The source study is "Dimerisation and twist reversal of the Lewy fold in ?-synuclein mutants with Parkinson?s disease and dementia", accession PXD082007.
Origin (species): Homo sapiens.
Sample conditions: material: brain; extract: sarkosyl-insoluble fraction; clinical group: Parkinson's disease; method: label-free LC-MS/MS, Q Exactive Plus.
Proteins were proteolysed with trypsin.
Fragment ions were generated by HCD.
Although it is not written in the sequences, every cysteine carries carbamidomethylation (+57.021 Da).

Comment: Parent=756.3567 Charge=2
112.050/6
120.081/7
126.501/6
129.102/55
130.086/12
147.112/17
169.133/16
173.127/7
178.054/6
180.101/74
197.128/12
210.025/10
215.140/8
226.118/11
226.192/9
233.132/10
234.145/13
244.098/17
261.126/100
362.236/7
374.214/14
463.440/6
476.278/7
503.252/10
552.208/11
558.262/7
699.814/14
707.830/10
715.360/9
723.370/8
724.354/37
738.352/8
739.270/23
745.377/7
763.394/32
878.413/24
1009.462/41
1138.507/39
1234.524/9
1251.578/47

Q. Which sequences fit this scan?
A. LM[+15.9949]IEMDGTENKSK (99%)

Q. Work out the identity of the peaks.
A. 261.126 (b2); 129.102 (y1-H2O); 1251.578 (y11); 1009.462 (y9); 1138.507 (y10); 724.354 (p-CH4SO++); 763.394 (y7); 878.413 (y8); 147.112 (y1); 699.814 (y12++); 374.214 (b3); 234.145 (y2); 197.128 (b2-CH4SO); 130.086 (y1-NH3); 233.132 (a2); 503.252 (b4); 362.236 (y3); 476.278 (y4); 745.377 (y7-H2O)